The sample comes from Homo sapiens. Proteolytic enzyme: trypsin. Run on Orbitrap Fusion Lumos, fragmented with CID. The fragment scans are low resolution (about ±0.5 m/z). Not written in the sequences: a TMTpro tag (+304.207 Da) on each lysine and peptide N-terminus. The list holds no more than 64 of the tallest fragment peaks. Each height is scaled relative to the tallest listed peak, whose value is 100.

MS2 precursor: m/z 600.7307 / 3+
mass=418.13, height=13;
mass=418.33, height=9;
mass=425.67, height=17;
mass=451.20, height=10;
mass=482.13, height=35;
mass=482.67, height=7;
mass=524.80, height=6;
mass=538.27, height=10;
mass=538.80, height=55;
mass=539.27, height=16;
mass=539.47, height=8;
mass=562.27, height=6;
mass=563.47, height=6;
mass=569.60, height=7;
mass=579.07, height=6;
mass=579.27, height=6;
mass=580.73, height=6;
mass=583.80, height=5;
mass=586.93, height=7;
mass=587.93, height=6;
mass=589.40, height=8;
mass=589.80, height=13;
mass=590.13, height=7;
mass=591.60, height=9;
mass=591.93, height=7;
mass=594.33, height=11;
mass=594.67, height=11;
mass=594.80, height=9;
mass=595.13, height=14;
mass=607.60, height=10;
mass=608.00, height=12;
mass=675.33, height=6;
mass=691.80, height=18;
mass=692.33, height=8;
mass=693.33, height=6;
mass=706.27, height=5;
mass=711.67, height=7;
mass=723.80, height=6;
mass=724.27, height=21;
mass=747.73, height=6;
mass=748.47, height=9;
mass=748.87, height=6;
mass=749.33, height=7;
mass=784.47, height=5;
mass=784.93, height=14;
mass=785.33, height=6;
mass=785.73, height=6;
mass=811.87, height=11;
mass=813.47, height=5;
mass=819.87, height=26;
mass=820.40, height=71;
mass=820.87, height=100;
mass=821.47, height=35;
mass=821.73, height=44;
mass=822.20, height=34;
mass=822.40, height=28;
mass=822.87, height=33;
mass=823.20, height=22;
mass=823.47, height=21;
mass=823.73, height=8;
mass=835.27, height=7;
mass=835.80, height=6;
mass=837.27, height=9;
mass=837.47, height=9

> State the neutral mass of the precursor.
Evaluating 3 × (m/z − 1.00728) gives 1799.170 Da.

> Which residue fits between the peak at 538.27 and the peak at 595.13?
Delta = 56.86; match: glycine (G) (residue mass 57.02).

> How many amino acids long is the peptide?
8 amino acid residues.

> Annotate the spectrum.
451.20 y1, 538.27 y2, 595.13 y3, 724.27 y4, 837.47 y5, 691.80 y7++, 418.13 b1, 425.67 b2++, 482.13 b3++, 538.80 b4++

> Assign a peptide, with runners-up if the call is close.
IKLIEGSK
Confidence in the match: 0.99

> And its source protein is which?
Serine/arginine-rich splicing factor 5 (SRSF5, Q13243), residues 174 to 181.